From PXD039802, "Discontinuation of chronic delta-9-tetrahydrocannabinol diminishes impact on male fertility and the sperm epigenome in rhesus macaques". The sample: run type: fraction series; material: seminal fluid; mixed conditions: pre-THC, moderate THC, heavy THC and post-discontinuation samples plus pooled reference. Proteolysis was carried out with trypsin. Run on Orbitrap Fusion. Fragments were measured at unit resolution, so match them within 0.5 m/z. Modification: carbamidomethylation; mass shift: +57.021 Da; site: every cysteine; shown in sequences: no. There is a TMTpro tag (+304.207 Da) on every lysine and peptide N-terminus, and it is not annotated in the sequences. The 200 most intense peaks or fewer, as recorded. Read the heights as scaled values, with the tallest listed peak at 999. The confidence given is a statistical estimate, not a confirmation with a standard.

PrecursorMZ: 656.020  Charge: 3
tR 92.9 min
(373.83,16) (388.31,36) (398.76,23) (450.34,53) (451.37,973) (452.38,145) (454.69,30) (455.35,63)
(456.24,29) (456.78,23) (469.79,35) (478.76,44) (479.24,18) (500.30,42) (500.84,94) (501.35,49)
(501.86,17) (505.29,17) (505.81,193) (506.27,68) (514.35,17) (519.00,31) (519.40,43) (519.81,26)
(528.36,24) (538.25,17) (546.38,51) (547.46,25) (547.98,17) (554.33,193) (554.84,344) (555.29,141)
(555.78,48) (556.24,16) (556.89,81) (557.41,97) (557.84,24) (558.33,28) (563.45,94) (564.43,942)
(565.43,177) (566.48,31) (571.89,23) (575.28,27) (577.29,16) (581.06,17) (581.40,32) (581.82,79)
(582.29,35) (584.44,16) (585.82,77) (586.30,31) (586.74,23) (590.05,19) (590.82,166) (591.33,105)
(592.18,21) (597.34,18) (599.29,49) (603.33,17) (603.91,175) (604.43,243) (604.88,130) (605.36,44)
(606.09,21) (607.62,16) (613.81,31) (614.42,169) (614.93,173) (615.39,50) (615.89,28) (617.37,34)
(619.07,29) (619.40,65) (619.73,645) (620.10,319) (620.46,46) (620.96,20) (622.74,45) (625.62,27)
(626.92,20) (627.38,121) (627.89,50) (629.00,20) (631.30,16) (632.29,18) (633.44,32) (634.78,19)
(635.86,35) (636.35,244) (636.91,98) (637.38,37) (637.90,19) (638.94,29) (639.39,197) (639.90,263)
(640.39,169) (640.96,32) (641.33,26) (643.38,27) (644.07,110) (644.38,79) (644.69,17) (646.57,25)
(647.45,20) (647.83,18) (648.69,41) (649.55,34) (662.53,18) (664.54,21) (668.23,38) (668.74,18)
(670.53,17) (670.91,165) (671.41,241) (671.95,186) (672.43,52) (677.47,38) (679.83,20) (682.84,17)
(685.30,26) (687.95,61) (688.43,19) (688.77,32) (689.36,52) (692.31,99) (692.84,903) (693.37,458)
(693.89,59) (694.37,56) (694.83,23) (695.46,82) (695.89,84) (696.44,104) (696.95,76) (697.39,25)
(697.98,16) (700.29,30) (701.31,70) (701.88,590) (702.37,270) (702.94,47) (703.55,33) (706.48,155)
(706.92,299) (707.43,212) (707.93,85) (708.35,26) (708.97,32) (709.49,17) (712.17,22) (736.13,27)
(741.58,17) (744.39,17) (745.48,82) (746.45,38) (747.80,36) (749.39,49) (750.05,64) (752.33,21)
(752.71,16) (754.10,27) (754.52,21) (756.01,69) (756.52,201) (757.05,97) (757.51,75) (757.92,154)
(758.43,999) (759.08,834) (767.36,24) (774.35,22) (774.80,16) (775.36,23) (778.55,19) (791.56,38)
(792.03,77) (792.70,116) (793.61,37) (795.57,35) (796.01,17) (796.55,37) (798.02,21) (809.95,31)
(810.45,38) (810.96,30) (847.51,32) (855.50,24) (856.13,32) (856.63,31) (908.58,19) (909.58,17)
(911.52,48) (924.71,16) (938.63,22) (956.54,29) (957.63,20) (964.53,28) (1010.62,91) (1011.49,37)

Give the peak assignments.
mz,ion
451.37,y1 +K
564.43,y2 +L
695.46,y3 +M
956.54,y5 +CT
911.52,b4
1010.62,b5 +V
505.81,b5^2
636.35,b7^2 +CT
701.88,b8^2 +M
758.43,b9^2 +L
692.84,b8-18^2
452.38,y1+i
565.43,y2+i
957.63,y5+i
1011.49,b5+i

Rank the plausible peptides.
EYWQVCTMLK
How sure: confident
Competing matches: none close